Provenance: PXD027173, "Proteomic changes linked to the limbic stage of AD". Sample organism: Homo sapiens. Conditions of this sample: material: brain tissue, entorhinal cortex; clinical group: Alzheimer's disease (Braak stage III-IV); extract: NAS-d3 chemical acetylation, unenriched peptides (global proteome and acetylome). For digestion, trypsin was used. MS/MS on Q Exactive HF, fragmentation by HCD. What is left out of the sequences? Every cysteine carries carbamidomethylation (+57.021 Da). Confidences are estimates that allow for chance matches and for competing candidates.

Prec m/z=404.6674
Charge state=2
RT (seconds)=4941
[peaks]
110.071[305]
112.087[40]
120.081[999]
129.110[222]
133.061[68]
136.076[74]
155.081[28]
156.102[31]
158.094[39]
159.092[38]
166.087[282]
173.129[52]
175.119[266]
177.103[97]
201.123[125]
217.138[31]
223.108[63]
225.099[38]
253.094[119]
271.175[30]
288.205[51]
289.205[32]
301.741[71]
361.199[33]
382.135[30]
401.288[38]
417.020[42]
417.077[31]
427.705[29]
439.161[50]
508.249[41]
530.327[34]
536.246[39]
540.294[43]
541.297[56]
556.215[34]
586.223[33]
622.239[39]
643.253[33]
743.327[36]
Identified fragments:
- y1, 166.087
- y2, 223.108
- b2, 253.094
- b3, 382.135
- b4, 439.161
- b5, 586.223
- b6, 643.253
- a2, 225.099
- immonium H, 110.071
- immonium F, 120.081
Putative peptide: DHEGFGF 0.95
PTMs: none; Precursor mass error: +1.8 ppm; Share of listed intensity explained: 52%; Bond coverage: 5 of 6; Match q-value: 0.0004; Protein match: SH3 and multiple ankyrin repeat domains protein 3 (SHANK3, Q9BYB0); Residues: 653-659; Neutral mass: 807.320 Da